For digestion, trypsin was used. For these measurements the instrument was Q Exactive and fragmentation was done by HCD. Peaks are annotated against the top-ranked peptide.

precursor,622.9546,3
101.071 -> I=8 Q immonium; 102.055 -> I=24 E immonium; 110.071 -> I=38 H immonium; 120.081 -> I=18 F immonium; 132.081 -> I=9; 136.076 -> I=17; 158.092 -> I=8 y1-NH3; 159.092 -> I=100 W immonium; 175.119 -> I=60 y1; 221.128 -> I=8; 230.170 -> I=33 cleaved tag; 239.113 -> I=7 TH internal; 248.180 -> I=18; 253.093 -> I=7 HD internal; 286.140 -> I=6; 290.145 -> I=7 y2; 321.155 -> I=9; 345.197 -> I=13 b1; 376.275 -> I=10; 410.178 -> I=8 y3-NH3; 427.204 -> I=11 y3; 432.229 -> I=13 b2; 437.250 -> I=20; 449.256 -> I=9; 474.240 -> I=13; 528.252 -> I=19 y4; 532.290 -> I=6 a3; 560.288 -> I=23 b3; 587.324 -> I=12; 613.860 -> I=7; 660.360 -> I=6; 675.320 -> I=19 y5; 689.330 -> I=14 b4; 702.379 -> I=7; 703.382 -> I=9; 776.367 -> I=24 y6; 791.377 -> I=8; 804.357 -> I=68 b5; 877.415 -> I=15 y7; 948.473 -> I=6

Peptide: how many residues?
Its length is 13 residues.

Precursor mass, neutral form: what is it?
Evaluating 3 × (m/z − 1.00728) gives 1865.842 Da.

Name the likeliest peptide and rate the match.
[TMT6plex]-DSQEDWTTFTHDR
Assignment confidence: very high

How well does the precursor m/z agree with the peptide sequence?
The m/z should be 622.9534 in theory, so the error is +2.0 ppm.

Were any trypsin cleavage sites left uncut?
No.